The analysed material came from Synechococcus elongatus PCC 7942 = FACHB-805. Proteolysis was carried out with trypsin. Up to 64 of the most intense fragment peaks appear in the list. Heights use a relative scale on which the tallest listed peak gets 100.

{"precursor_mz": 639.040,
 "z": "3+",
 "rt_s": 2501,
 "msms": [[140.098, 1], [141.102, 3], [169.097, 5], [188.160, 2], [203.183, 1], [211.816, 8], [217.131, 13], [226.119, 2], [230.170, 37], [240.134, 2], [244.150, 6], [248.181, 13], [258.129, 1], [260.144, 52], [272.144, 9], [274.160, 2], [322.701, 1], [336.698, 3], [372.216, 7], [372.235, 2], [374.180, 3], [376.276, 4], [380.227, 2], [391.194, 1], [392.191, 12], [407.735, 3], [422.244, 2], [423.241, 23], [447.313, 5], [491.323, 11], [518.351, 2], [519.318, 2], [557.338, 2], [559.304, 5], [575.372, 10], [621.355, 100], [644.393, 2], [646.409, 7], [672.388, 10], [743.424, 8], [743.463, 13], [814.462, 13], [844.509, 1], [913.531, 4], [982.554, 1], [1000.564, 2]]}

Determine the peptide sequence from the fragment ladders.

Neutral mass 1914.098 Da (precursor m/z 639.040, 3+).

From the C-terminus, the y series, with water plus one proton (19.018) as its origin:
y1 376.276: +357.258 = K(+229.16)
y2 447.313: +71.037 = A
y3 518.351: +71.038 = A
y4 575.372: +57.021 = G
y5 646.409: +71.037 = A
y6 743.463: +97.054 = P
y7 844.509: +101.046 = T
Intact peptide (MH+) less the final y ion: 1070.60 = an unresolved gap

b series, N-terminal end first, starting from the mass of a proton (1.007):
b? 559.304: +558.297 = an unresolved gap
b? 672.388: +113.084 = L/I
b? 743.424: +71.036 = A
b? 814.462: +71.038 = A
b? 913.531: +99.069 = V
b? 1000.564: +87.033 = S

Joining the ladders at b 1000.564 and y 844.509: 71.04 = A

From these steps alone: [558.297 Da]LAAVSATPAGAAK[TMT6plex]. Mass does not tell L from I, so L stands for either.

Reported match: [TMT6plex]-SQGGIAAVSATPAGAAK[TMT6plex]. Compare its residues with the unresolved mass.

558.297: [TMT6plex]-SQGG, 558.296 by calculation
The whole peptide comes to 1914.094 Da, against 1914.098 measured.

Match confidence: 0.99
Ion assignments:
- intact tag, 230.170
- b7+, 814.462
- y6+, 743.463
- b5+, 672.388
- y4+, 575.372
- b6+, 743.424
- y5+, 646.409
- y2+, 447.313
- b4+, 559.304
- y1+, 376.276
- b8+, 913.531
- y6++, 372.235
- y3+, 518.351
- internal PAG, 226.119
- b9+, 1000.564
- a5+, 644.393
- y7+, 844.509
- b9-H2O+, 982.554